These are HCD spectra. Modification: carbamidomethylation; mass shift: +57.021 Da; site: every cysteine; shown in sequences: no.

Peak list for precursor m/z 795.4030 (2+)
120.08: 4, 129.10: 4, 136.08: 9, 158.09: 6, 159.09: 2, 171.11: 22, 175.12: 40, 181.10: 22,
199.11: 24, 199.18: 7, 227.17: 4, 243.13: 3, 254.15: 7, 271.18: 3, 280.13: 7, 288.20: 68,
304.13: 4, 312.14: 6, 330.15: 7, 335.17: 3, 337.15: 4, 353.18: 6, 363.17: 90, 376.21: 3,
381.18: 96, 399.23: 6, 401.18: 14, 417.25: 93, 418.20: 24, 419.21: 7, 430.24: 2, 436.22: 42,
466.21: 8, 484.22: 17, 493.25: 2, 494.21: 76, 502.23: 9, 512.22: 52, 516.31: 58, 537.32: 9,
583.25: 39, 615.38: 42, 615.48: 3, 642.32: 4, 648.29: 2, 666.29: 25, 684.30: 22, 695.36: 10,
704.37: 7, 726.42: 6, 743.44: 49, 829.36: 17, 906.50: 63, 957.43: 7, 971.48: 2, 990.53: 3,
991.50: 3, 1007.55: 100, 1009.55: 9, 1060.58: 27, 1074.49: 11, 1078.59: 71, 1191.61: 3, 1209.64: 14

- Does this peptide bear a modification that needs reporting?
  Yes. Present: cyclisation to pyroglutamate on the N-terminus.

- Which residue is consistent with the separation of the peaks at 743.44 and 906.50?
  Spacing 163.06 -> tyrosine (Y), residue mass 163.06.

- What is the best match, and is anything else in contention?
  (-17.03)-QAPTMATYQVVELR (0.99)

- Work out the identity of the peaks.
  175.12 y1
288.20 y2
417.25 y3
516.31 y4
615.38 y5
743.44 y6
906.50 y7
1007.55 y8
1078.59 y9
1209.64 y10
704.37 y12(2+)
280.13 b3
381.18 b4
512.22 b5
583.25 b6
684.30 b7
1074.49 b10
158.09 y1-NH3
271.18 y2-NH3
399.23 y3-H2O
990.53 y8-NH3
1060.58 y9-H2O
1191.61 y10-H2O
695.36 y12-H2O(2+)
363.17 b4-H2O
494.21 b5-H2O
666.29 b7-H2O
829.36 b8-H2O
353.18 a4
484.22 a5
171.11 int. PT-CO
181.10 int. PT-H2O
199.11 int. PT
243.13 int. EL
304.13 int. TMA
312.14 int. PTM-H2O
330.15 int. PTM
401.18 int. APTM
502.23 int. PTMAT
136.08 immonium Y

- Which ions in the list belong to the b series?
  b3, b4, b5, b6, b7 and b10.